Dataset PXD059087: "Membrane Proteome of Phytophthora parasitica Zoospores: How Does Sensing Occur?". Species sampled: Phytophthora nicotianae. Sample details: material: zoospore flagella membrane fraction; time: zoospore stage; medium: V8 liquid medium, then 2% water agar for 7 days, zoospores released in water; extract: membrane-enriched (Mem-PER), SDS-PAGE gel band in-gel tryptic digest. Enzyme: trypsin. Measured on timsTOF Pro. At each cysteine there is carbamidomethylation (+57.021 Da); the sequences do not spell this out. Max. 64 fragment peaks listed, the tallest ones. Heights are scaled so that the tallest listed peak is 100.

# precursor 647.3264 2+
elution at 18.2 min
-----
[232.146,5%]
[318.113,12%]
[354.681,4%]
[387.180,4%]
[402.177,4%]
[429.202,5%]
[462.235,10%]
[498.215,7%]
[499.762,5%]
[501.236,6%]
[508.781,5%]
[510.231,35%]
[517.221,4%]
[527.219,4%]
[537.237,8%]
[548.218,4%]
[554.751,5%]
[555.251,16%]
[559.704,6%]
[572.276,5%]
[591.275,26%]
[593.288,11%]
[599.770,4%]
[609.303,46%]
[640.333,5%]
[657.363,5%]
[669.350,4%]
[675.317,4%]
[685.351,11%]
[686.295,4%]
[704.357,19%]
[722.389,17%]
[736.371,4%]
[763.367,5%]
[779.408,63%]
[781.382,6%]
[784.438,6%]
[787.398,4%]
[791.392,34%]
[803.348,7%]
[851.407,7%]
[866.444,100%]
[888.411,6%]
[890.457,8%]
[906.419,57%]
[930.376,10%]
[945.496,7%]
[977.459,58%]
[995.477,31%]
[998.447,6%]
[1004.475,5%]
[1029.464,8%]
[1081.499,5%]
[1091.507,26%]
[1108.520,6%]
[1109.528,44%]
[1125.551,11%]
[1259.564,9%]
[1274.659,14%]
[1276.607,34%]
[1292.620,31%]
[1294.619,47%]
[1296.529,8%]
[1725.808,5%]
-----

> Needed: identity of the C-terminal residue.
R = arginine.

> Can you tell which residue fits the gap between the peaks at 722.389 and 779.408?
Gap of 57.019 observed, consistent with residue mass 57.021 for glycine (G).

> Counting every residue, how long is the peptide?
Residue count: 12.

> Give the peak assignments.
  232.15 y2
  510.23 y4
  609.30 y5
  722.39 y6
  779.41 y7
  866.44 y8
  995.48 y9
  1109.53 y10
  572.28 b6
  685.35 b7
  784.44 b8
  977.46 y9-H2O
  1091.51 y10-H2O
  498.22 b5-NH3
  555.25 b6-NH3
  657.36 a7

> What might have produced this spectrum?
AINESGIVYDGR
Assignment confidence: 99%